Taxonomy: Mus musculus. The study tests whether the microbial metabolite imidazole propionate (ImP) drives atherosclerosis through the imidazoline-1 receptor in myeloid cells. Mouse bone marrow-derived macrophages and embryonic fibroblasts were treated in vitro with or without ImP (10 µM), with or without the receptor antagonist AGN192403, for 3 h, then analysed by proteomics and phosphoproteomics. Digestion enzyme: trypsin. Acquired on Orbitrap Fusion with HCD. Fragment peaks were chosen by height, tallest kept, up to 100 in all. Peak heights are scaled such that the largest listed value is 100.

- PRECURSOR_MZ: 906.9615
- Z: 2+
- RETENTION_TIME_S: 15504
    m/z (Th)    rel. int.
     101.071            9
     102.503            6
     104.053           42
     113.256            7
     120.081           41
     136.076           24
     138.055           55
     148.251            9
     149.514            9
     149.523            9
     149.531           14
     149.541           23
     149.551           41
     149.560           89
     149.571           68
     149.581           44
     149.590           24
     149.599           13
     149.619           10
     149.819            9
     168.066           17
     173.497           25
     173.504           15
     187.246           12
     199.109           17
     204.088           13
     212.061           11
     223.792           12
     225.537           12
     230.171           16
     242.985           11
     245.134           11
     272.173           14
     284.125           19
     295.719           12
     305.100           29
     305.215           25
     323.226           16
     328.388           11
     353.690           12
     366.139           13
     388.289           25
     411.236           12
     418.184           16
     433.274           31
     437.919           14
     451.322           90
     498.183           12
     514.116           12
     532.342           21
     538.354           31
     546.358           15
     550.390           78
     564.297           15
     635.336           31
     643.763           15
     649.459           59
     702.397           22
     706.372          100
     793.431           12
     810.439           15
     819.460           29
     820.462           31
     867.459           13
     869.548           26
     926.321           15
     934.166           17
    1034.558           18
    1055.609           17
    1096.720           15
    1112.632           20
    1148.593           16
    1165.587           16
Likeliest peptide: (ac)-MMLGPEGGEGYVVK(tmtpro) (confidence 0.99)
Modifications: acetylation on the N-terminus and a TMTpro tag on K14
Chemical formula: C74[13C]7H130N16[15N]2O24S2
Theoretical neutral mass: 1811.9122 Da
Error: -2.1 ppm
Share of listed intensity explained: 26%
Backbone bonds with an ion: 8 of 13
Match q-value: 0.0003
Source protein: Heterogeneous nuclear ribonucleoprotein F (Hnrnpf, Q9Z2X1)
Residues: 1-14
Observed mass: 1811.908 Da
Assignments:
| m/z | ion |
|---|---|
| 451.322 | y1 +K(tmtpro) |
| 550.390 | y2 +V |
| 649.459 | y3 +V |
| 869.548 | y5 +GY |
| 1055.609 | y7 +GE |
| 1112.632 | y8 +G |
| 305.100 | b2 +(ac)-MM |
| 418.184 | b3 +L |
| 284.125 | int(GPE) |
| 104.053 | Imm-M |
| 136.076 | Imm-Y |
| 305.215 | tag ion |
Apparently also in the isolation window: (tmtpro)-SGDAAIVDMVPGK(tmtpro)PM(ox)C(cam)VESFSDYPPLGR/4 at m/z 905.70, with b3 564.297, b4 635.336, y6 702.397, b5 706.372, b6 819.460